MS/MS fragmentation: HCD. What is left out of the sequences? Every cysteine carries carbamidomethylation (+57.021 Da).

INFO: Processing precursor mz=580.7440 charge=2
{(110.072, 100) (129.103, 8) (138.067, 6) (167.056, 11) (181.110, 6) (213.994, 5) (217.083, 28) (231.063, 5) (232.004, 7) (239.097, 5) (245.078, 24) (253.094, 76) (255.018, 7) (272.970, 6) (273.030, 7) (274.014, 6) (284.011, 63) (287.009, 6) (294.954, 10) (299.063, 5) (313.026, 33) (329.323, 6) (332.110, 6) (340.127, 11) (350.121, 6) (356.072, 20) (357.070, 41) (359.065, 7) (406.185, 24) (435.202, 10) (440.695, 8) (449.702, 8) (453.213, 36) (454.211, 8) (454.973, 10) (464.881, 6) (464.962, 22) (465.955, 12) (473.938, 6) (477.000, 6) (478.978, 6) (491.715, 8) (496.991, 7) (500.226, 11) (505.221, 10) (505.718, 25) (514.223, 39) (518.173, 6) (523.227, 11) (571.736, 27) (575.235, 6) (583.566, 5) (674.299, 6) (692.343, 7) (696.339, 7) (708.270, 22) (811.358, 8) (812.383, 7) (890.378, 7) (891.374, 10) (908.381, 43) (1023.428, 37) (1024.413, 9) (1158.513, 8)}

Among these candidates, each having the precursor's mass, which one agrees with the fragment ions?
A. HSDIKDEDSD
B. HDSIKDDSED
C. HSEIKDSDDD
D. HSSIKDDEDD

B, which is HDSIKDDSED. Matched fragment ions of the b and y series: 6 for A, 12 for B, 2 for C and 2 for D.

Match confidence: high, 99%
Assignments: 110.07 H immonium; 217.08 int(SE); 231.06 int(DD); 245.08 y2-H2O; 253.09 b2; 332.11 y3-H2O; 340.13 b3; 350.12 y3; 406.19 b7++; 435.20 b4-H2O; 440.70 b8-H2O++; 449.70 b8++; 453.21 b4; 505.22 b9-H2O++; 505.72 b9-NH3++; 514.22 b9++; 571.74 precursor-H2O++; 696.34 b6; 708.27 y6; 811.36 b7; 890.38 y8-H2O; 891.37 y8-NH3; 908.38 y8; 1023.43 y9